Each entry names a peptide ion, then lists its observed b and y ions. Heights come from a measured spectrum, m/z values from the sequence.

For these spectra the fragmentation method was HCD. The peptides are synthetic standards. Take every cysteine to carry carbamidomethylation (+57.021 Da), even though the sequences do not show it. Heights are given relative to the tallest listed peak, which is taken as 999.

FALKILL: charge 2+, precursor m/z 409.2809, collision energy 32
• 132.102 — 889 "y(1)"
• 219.113 — 999 "b(2)"
• 245.186 — 280 "y(2)"
• 332.197 — 250 "b(3)"
• 358.270 — 90 "y(3)"
• 460.292 — 220 "b(4)"
• 486.365 — 609 "y(4)"
• 573.376 — 689 "b(5)"
• 599.449 — 519 "y(5)"
• 670.486 — 160 "y(6)"
• 686.460 — 230 "b(6)"

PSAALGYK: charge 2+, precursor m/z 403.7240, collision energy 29
• 147.113 — 250 "y(1)"
• 185.092 — 110 "b(2)"
• 256.129 — 40 "b(3)"
• 310.176 — 80 "y(2)"
• 327.166 — 50 "b(4)"
• 367.198 — 210 "y(3)"
• 480.282 — 170 "y(4)"
• 497.272 — 30 "b(6)"
• 551.319 — 130 "y(5)"
• 622.356 — 320 "y(6)"
• 709.388 — 999 "y(7)"

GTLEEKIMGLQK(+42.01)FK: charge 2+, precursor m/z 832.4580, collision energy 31
• 147.113 — 130 "y(1)"
• 159.076 — 60 "b(2)"
• 272.160 — 90 "b(3)"
• 294.181 — 290 "y(2)"
• 401.203 — 190 "b(4)"
• 464.287 — 330 "y(3)"
• 530.246 — 150 "b(5)"
• 567.839 — 140 "y(9)++"
• 592.345 — 180 "y(4)"
• 632.360 — 60 "y(10)++"
• 658.341 — 100 "b(6)"
• 685.871 — 70 "b(12)++"
• 696.881 — 70 "y(11)++"
• 705.429 — 110 "y(5)"
• 753.423 — 290 "y(12)++"
• 762.451 — 649 "y(6)"
• 771.425 — 390 "b(7)"
• 803.947 — 30 "y(13)++"
• 893.491 — 999 "y(7)"
• 902.465 — 160 "b(8)"
• 959.487 — 70 "b(9)"
• 1006.575 — 819 "y(8)"
• 1072.571 — 100 "b(10)"
• 1134.670 — 390 "y(9)"
• 1200.629 — 100 "b(11)"
• 1263.713 — 300 "y(10)"
• 1370.735 — 70 "b(12)"
• 1392.755 — 170 "y(11)"

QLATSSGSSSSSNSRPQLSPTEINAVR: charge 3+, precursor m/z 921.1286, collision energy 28
• 175.119 — 150 "y(1)"
• 242.150 — 383 "b(2)"
• 274.187 — 33 "y(2)"
• 313.187 — 316 "b(3)"
• 414.235 — 50 "b(4)"
• 501.267 — 33 "b(5)"
• 572.352 — 50 "y(5)"
• 740.915 — 33 "y(13)++"
• 767.858 — 50 "b(16)++"
• 784.431 — 67 "y(14)++"
• 819.384 — 133 "b(9)"
• 841.453 — 67 "y(15)++"
• 884.969 — 117 "y(16)++"
• 899.495 — 100 "y(8)"
• 928.485 — 216 "y(17)++"
• 972.001 — 300 "y(18)++"
• 986.527 — 83 "y(9)"
• 1015.517 — 400 "y(19)++"
• 1059.033 — 316 "y(20)++"
• 1087.543 — 849 "y(21)++"
• 1131.059 — 999 "y(22)++"
• 1174.575 — 916 "y(23)++"
• 1225.099 — 716 "y(24)++"
• 1244.599 — 33 "b(25)++"
• 1260.618 — 966 "y(25)++"
• 1317.160 — 50 "y(26)++"
• 1324.722 — 133 "y(12)"

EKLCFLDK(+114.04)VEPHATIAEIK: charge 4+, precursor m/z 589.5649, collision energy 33
• 147.113 — 609 "y(1)"
• 258.145 — 130 "b(2)"
• 260.197 — 819 "y(2)"
• 371.229 — 230 "b(3)"
• 389.239 — 120 "y(3)"
• 441.756 — 370 "y(8)++"
• 460.277 — 230 "y(4)"
• 490.282 — 999 "y(9)++"
• 522.282 — 100 "y(13)+++"
• 531.260 — 120 "b(4)"
• 554.803 — 90 "y(10)++"
• 561.284 — 90 "b(13)+++"
• 573.361 — 80 "y(5)"
• 604.338 — 230 "y(11)++"
• 624.326 — 130 "b(9)++"
• 662.344 — 110 "y(16)+++"
• 674.408 — 350 "y(6)"
• 678.328 — 210 "b(5)"
• 725.407 — 230 "y(12)++"
• 745.445 — 609 "y(7)"
• 782.920 — 430 "y(13)++"
• 839.462 — 110 "y(14)++"
• 882.504 — 100 "y(8)"
• 906.439 — 150 "b(7)"
• 912.996 — 100 "y(15)++"
• 948.488 — 120 "b(15)++"
• 979.557 — 490 "y(9)"
• 984.006 — 140 "b(16)++"
• 1108.600 — 220 "y(10)"
• 1207.668 — 70 "y(11)"

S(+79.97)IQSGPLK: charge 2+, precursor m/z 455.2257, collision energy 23
• 147.113 — 120 "y(1)"
• 260.197 — 10 "y(2)"
• 281.090 — 60 "b(2)"
• 315.184 — 290 "y(6)++"
• 357.250 — 60 "y(3)"
• 371.727 — 40 "y(7)++"
• 409.148 — 30 "b(3)"
• 414.271 — 190 "y(4)"
• 496.180 — 10 "b(4)"
• 501.303 — 649 "y(5)"
• 629.362 — 999 "y(6)"
• 742.446 — 80 "y(7)"

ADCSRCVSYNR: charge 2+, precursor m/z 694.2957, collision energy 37
• 175.119 — 280 "y(1)"
• 187.071 — 60 "b(2)"
• 289.162 — 50 "y(2)"
• 347.102 — 60 "b(3)"
• 452.225 — 70 "y(3)"
• 468.687 — 20 "b(8)++"
• 477.732 — 30 "y(7)++"
• 521.248 — 50 "y(8)++"
• 539.257 — 260 "y(4)"
• 590.235 — 70 "b(5)"
• 601.264 — 999 "y(9)++"
• 638.326 — 130 "y(5)"
• 658.777 — 40 "y(10)++"
• 750.266 — 80 "b(6)"
• 798.356 — 290 "y(6)"
• 849.334 — 70 "b(7)"
• 936.366 — 100 "b(8)"
• 1099.430 — 70 "b(9)"
• 1213.472 — 110 "b(10)"

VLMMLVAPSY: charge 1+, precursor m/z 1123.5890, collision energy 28
• 213.160 — 90 "b(2)"
• 269.113 — 50 "y(2)"
• 344.200 — 460 "b(3)"
• 366.166 — 559 "y(3)"
• 437.203 — 500 "y(4)"
• 475.241 — 649 "b(4)"
• 536.271 — 40 "y(5)"
• 588.325 — 999 "b(5)"
• 649.356 — 30 "y(6)"
• 687.393 — 589 "b(6)"
• 758.430 — 370 "b(7)"
• 780.396 — 20 "y(7)"
• 855.483 — 20 "b(8)"

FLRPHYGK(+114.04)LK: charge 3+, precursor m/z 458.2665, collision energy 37
• 147.113 — 420 "y(1)"
• 209.134 — 40 "b(3)++"
• 260.197 — 390 "y(2)"
• 261.160 — 100 "b(2)"
• 326.190 — 130 "b(5)++"
• 407.722 — 50 "b(6)++"
• 417.261 — 549 "b(3)"
• 430.243 — 120 "y(6)++"
• 436.232 — 70 "b(7)++"
• 478.769 — 80 "y(7)++"
• 502.335 — 490 "y(3)"
• 556.820 — 270 "y(8)++"
• 559.356 — 679 "y(4)"
• 613.362 — 410 "y(9)++"
• 651.373 — 999 "b(5)"
• 722.420 — 400 "y(5)"
• 814.436 — 60 "b(6)"
• 859.478 — 90 "y(6)"
• 871.457 — 140 "b(7)"
• 956.531 — 120 "y(7)"

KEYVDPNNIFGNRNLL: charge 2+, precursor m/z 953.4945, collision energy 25
• 520.277 — 166 "b(4)"
• 635.304 — 999 "b(5)"
• 686.394 — 166 "y(6)"
• 833.463 — 166 "y(7)"
• 887.947 — 250 "b(15)++"
• 1271.686 — 666 "y(11)"
• 1386.712 — 83 "y(12)"

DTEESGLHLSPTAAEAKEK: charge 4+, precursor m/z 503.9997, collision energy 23
• 147.113 — 20 "y(1)"
• 217.082 — 316 "b(2)"
• 338.187 — 61 "y(6)++"
• 346.124 — 41 "b(3)"
• 373.706 — 31 "y(7)++"
• 427.898 — 31 "y(12)+++"
• 465.593 — 20 "y(13)+++"
• 472.756 — 82 "y(9)++"
• 484.600 — 82 "y(14)+++"
• 513.611 — 347 "y(15)+++"
• 516.272 — 31 "y(10)++"
• 556.625 — 591 "y(16)+++"
• 572.814 — 31 "y(11)++"
• 599.639 — 999 "y(17)+++"
• 604.330 — 102 "y(5)"
• 633.322 — 51 "y(18)+++"
• 641.344 — 61 "y(12)++"
• 675.367 — 82 "y(6)"
• 726.396 — 20 "y(14)++"
• 746.404 — 71 "y(7)"
• 769.912 — 102 "y(15)++"
• 847.452 — 20 "y(8)"
• 944.505 — 31 "y(9)"